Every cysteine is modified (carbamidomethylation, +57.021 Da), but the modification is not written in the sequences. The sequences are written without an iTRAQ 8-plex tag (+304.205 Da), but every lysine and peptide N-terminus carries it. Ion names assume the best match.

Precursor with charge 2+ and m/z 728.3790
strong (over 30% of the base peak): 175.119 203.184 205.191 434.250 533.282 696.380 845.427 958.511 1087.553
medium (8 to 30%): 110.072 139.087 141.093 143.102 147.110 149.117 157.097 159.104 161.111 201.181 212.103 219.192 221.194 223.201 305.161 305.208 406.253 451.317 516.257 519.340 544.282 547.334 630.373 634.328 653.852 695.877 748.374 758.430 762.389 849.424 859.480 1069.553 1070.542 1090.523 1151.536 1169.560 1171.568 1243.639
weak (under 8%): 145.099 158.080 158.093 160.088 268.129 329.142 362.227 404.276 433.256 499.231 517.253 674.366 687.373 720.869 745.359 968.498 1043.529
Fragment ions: 158.09 y1-NH3; 175.12 y1; 305.16 y2-NH3; 406.25 a1; 434.25 b1; 516.26 y4-NH3; 519.34 a2; 533.28 y4; 547.33 b2; 630.37 b3-CH4SO; 634.33 y5; 696.38 precursor-CH4SO++; 745.36 y6-NH3; 758.43 b4-CH4SO; 762.39 y6; 845.43 y7-CH4SO; 859.48 b5-CH4SO; 958.51 y8-CH4SO
First choice: ELM[+15.9949]QTPNFR (0.99)
Modifications: oxidation on M3 | Chemical formula: C56[13C]7H102N17[15N]O19S | Monoisotopic mass: 1454.7495 Da | Mass error: -4.1 ppm | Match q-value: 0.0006 | Neutral mass: 1454.743 Da | Stretches of unproven order: P6-F8

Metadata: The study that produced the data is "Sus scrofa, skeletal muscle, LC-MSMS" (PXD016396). Sample source (organism): Sus scrofa domesticus. Sample details: run type: fraction series; strain: Duroc x Landrace x Large White crossbred; material: longissimus dorsi skeletal muscle; multiplexed diets: control (1.31% lysine), lysine deficiency (0.83% lysine), lysine rescue, pooled reference; fraction: 14. Digestion enzyme: trypsin. Acquired on Orbitrap Fusion with HCD.